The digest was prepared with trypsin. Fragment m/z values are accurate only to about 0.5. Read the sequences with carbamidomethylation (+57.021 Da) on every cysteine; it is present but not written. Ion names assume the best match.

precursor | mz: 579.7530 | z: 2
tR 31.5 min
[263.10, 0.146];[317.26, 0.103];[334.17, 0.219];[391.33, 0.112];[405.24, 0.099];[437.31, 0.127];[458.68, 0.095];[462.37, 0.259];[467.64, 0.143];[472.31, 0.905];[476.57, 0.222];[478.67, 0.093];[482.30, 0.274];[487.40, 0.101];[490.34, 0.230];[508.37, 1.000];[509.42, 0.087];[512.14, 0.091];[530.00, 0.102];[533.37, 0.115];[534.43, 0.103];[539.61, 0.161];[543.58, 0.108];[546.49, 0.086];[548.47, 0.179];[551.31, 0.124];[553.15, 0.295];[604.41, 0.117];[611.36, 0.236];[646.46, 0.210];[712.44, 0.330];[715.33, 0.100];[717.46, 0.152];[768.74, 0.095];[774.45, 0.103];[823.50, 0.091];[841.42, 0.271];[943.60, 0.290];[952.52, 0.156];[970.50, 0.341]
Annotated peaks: y4 at 482.30, y9++ at 551.31, y5 at 611.36, y6 at 712.44, y7 at 841.42, y8-H2O at 952.52, y8 at 970.50
Call: GMEETESFTK
P(correct): 0.99
Error: +0.3 ppm
Matched intensity: 21%
Cleavages seen: 6 of 9